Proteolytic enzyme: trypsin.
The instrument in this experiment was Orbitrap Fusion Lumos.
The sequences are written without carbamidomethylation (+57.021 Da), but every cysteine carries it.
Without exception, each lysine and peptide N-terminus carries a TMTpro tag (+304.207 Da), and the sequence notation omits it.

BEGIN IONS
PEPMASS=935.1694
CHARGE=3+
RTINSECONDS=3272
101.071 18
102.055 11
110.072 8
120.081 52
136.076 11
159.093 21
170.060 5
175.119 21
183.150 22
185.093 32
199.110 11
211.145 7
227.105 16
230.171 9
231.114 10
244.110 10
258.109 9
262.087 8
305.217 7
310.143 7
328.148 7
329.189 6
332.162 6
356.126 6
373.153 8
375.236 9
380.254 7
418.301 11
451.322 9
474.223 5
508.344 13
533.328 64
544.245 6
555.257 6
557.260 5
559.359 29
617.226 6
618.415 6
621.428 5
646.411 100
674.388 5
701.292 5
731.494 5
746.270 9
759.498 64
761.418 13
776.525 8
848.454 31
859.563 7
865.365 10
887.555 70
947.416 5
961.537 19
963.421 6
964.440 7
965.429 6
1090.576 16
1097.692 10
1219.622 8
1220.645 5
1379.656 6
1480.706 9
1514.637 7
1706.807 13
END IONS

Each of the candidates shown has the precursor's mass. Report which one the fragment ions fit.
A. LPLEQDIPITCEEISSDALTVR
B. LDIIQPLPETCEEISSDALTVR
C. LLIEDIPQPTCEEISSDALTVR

B, sequence LDIIQPLPETCEEISSDALTVR.

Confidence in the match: 0.99
Peak labels: 101.071: imm Q, 102.055: imm E, 175.119: y1, 183.150: int(PL-CO), 199.110: int(PE-CO), 211.145: int(PL), 227.105: int(PE), 262.087: int(TC), 305.217: cleaved tag, 375.236: y3, 418.301: b1, 533.328: b2, 559.359: y5, 617.226: int(PETCE), 618.415: a3, 646.411: b3, 674.388: y6, 746.270: int(PETCEE), 759.498: b4, 761.418: y7, 848.454: y8, 859.563: a5, 887.555: b5, 961.537: y9, 1090.576: y10, 1097.692: b7, 1219.622: y11, 1379.656: y12, 1480.706: y13, 1706.807: y15